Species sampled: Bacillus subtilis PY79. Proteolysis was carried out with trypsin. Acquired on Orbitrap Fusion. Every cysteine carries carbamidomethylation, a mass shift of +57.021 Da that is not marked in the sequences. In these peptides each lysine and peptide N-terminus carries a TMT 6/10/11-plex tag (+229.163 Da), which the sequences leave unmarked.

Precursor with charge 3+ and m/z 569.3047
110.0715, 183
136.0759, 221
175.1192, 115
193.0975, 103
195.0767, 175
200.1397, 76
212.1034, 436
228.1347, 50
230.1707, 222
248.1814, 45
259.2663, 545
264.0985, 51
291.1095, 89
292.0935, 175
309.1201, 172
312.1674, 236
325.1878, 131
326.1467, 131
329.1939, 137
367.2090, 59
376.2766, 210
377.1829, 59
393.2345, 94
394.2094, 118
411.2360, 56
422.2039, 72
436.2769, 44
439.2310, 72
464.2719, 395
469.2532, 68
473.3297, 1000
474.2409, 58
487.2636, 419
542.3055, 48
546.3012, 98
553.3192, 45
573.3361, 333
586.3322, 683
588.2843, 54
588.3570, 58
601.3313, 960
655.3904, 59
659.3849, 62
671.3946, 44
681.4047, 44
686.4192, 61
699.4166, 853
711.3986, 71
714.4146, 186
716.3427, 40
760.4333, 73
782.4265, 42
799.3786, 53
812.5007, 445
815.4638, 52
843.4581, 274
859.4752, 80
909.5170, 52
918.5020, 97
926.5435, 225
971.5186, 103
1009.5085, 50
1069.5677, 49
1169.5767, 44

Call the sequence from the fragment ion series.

For precursor m/z 569.3047 and charge 3+: neutral mass 1704.892 Da.

y ladder, read from the C-terminal end, beginning with water plus a proton (19.018):
y1 376.2766: +357.2588 = K(+229.16)
y2 473.3297: +97.0531 = P
y3 588.3570: +115.0273 = D
The last y ion falls 1117.54 short of MH+, which corresponds to a gap, not read here

The b ladder begins at 1.007 (a proton) and is read from the N-terminus:
b1 393.2345: +392.2272 = Y with the terminal +229.16
b2 464.2719: +71.0374 = A
b3 601.3313: +137.0594 = H
b4 714.4146: +113.0833 = L/I
b5 843.4581: +129.0435 = E
b6 971.5186: +128.0605 = Q

b 971.5186 plus y 588.3570 differs from the neutral mass plus two protons by 147.03 = M(+15.99)

The matched peptide reads YAHLEQM[Oxidation]DPK and has a calculated mass of 1704.891 Da. Caveat: nothing in these steps tells L from I.

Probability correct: 99%
Annotated peaks: 376.2766 = y1+, 473.3297 = y2+, 588.3570 = y3+, 393.2345 = b1+, 464.2719 = b2+, 601.3313 = b3+, 714.4146 = b4+, 843.4581 = b5+, 971.5186 = b6+, 671.3946 = y4-CH4SO+, 1169.5767 = b8-CH4SO+, 436.2769 = a2+, 573.3361 = a3+, 686.4192 = a4+, 815.4638 = a5+, 110.0715 = imm H, 136.0759 = imm Y, 230.1707 = whole tag